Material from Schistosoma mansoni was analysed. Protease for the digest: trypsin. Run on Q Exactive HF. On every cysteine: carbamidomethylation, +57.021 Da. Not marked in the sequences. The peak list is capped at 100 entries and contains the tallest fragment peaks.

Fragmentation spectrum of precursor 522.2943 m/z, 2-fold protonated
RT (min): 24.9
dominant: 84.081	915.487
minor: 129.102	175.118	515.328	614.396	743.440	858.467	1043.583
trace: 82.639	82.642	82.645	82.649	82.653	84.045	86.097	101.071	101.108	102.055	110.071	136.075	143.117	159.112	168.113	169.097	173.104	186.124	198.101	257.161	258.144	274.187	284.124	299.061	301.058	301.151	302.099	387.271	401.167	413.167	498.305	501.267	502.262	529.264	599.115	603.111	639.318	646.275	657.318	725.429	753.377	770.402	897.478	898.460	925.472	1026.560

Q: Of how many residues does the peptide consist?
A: Number of residues: 9.

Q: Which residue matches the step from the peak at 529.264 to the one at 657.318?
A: The separation is 128.054, consistent with glutamine (Q) at residue mass 128.059.

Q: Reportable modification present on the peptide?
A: None.

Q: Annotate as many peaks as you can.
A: 84.05 Imm-E-H2O; 84.08 Imm-K-NH3; 86.10 Imm-L/I; 101.07 Imm-Q; 101.11 a1; 102.06 Imm-E; 168.11 b2-H2O; 169.10 b2-NH3; 175.12 y1; 186.12 b2; 257.16 y2-NH3; 274.19 y2; 284.12 b3-NH3; 301.15 b3; 302.10 internal GDE; 387.27 y3; 401.17 internal GDEV; 413.17 b4-NH3; 498.31 y4-NH3; 501.27 a5; 515.33 y4; 529.26 b5; 614.40 y5; 657.32 b6; 725.43 y6-H2O; 743.44 y6; 753.38 b7-NH3; 770.40 b7; 858.47 y7; 897.48 y8-H2O; 898.46 y8-NH3; 915.49 y8; 1043.58 p

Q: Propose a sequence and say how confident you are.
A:
1) KGDEVQIVR [0.99]

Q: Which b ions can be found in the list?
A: b2, b3, b5, b6 and b7.

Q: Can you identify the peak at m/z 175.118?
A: mz=175.118; ion=y1; description=the last residue (R), charge 1+

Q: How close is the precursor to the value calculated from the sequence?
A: The theoretical m/z is 522.2958, which gives an error of -2.9 ppm.

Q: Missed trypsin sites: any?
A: 1 (after K1).